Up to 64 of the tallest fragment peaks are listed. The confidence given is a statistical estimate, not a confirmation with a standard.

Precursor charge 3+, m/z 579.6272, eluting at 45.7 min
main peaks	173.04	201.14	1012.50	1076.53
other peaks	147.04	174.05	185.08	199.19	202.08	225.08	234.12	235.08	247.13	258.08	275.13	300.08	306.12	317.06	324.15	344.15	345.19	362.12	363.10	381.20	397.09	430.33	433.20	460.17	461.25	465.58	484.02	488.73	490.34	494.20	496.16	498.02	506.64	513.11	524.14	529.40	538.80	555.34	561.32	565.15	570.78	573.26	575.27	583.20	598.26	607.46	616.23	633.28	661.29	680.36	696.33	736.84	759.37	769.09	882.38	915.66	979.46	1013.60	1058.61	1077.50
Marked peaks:
147.04 y1
234.12 y2
381.20 y3
494.20 y4
680.36 y6
882.38 y8
979.46 y9
490.34 y9²⁺
1076.53 y10
538.80 y10²⁺
607.46 y11²⁺
769.09 y14²⁺
201.14 b2
300.08 b3
661.29 b6
529.40 b10²⁺
575.27 y5-H2O
173.04 a2
633.28 a6
433.20 y8-NH3²⁺ or y8-H2O²⁺
1077.50 y10+i
Sequence: SLVSHHPPSDSVLM[+15.9949]SK, 99%
Chemical formula: C74H121N21O25S
Mass error: +2.0 ppm
Bond coverage: 11 of 15
Neutral mass: 1735.860 Da
Stretches of unproven order: S1-L2, S4-H5, S9-D10, S11-V12

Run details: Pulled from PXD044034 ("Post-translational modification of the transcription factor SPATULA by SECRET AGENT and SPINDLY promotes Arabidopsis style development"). Biological source: Arabidopsis thaliana. The sample: material: inflorescence. The protease used was trypsin. Instrument used: Orbitrap Fusion. Fragmentation used: HCD. Fragments were measured at unit resolution, so match them within 0.5 m/z.